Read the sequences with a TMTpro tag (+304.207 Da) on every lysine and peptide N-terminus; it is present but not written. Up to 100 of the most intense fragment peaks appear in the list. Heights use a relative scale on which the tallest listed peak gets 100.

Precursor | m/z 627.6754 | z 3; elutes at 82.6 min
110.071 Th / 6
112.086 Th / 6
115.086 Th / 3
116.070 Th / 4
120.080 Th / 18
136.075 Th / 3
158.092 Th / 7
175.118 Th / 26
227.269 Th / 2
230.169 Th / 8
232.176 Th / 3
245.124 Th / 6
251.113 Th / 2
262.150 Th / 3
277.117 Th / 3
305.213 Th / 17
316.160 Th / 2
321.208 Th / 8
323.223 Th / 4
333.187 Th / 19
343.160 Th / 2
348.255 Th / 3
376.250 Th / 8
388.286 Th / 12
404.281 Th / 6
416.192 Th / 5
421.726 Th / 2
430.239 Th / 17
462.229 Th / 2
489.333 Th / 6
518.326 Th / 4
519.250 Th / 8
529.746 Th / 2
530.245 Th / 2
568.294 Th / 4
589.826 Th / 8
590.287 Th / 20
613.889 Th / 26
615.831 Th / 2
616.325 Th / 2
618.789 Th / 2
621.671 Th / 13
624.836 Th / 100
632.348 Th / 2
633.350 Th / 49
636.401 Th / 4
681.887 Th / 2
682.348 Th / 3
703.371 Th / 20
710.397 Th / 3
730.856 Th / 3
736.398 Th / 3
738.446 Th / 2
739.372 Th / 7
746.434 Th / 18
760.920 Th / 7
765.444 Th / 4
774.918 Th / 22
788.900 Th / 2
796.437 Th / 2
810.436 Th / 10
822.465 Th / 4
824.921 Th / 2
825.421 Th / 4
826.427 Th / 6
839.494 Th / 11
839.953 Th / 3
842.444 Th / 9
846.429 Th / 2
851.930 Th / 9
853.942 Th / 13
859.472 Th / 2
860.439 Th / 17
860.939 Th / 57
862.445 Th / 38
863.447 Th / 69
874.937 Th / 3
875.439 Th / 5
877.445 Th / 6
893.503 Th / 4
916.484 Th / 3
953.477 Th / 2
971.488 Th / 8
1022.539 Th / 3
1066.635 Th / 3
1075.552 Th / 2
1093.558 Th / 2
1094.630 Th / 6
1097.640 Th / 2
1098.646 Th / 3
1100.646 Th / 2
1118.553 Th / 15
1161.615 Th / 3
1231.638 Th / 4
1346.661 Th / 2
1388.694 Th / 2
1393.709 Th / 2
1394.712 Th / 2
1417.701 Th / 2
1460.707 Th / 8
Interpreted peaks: 175.118 is y1; 262.150 is y2; 333.187 is y3; 462.229 is y4; 519.250 is y5; 590.287 is y6; 703.371 is y7; 859.472 is y8; 430.239 is y8++; 568.294 is y10++; 624.836 is y11++; 682.348 is y12++; 739.372 is y13++; 404.281 is b1; 518.326 is b2; 633.350 is b3; 746.434 is b4; 893.503 is b5; 1022.539 is b6; 589.826 is b7++; 681.887 is b9++; 710.397 is b10++; 774.918 is b11++; 810.436 is b12++; 158.092 is y1-NH3; 245.124 is y2-NH3; 316.160 is y3-NH3; 842.444 is y8-NH3; 421.726 is y8-NH3++; 971.488 is y9-NH3; 1118.553 is y10-NH3; 1231.638 is y11-NH3; 615.831 is y11-H2O++; 1346.661 is y12-NH3; 1460.707 is y13-NH3; 730.856 is y13-NH3++; 616.325 is b3-NH3; 1161.615 is b7-NH3; 621.671 is precursor-H2O+++; 277.117 is FE internal; 343.160 is NDI internal; 112.086 is Imm-R-NH3; 120.080 is Imm-F; 305.213 is intact tag
Candidate peptides:
  VNDIFERIAGEASR - 99%
Modifications: only the fixed ones; Calculated monoisotopic mass: 1880.0077 Da; Share of listed intensity explained: 54%; Bonds covered: 13 of 13; Observed mass: 1880.004 Da; Order not shown by the fragments: none

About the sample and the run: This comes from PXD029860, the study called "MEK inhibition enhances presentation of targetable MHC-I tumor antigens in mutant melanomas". The sample derives from Homo sapiens. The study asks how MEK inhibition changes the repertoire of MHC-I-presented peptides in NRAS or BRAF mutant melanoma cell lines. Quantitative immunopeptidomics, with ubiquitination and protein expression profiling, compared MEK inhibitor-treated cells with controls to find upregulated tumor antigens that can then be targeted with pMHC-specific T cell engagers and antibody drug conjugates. Experimental condition: strain: SK-MEL-5; material: melanoma cells. For digestion, trypsin was used. Fragment spectra were generated by HCD and measured on Orbitrap Exploris 480.